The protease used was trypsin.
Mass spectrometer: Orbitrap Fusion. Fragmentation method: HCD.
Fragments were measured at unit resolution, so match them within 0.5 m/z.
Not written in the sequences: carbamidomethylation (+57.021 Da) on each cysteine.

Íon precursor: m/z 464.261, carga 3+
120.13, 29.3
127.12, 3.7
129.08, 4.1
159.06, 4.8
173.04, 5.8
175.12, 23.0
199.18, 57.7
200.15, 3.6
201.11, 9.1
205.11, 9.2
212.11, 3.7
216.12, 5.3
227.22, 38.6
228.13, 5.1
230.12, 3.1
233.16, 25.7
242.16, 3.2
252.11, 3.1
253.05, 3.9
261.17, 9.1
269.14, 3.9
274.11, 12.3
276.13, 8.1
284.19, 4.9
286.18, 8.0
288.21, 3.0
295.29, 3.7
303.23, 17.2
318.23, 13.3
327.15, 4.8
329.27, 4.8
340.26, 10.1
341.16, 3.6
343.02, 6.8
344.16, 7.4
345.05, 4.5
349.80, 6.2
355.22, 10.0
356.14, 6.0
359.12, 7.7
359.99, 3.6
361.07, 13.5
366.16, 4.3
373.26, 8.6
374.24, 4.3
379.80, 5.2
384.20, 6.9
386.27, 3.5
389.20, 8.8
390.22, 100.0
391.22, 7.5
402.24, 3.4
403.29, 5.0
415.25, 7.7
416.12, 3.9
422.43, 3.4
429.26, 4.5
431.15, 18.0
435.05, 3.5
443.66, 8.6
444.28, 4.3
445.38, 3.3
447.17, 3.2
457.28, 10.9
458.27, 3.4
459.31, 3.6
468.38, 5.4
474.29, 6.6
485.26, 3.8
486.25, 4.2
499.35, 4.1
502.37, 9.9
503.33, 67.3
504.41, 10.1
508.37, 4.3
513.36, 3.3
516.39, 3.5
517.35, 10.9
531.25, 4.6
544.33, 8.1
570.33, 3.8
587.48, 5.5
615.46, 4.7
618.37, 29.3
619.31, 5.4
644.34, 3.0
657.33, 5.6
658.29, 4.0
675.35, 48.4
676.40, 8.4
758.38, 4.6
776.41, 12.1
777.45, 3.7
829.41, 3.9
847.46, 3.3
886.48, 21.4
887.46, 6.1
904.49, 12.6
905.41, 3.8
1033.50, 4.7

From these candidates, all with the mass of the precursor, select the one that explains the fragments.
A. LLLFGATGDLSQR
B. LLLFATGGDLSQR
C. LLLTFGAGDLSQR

Option A, LLLFGATGDLSQR. b and y ions that find a matching peak: 14 for A, 10 for B and 11 for C.

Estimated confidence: firm, 99%
Matched peaks:
- imm. F, 120.13
- y1, 175.12
- a2, 199.18
- b2, 227.22
- y2-NH3, 286.18
- y2, 303.23
- b3, 340.26
- y3-NH3, 373.26
- y3, 390.22
- y3 iso1, 391.22
- y4, 503.33
- y4 iso1, 504.41
- y10-H2O++, 517.35
- b5, 544.33
- b6, 615.46
- y5, 618.37
- y5 iso1, 619.31
- y6, 675.35
- y6 iso1, 676.40
- y7, 776.41
- y7 iso1, 777.45
- y8, 847.46
- y9-H2O, 886.48
- y9, 904.49
- y9 iso1, 905.41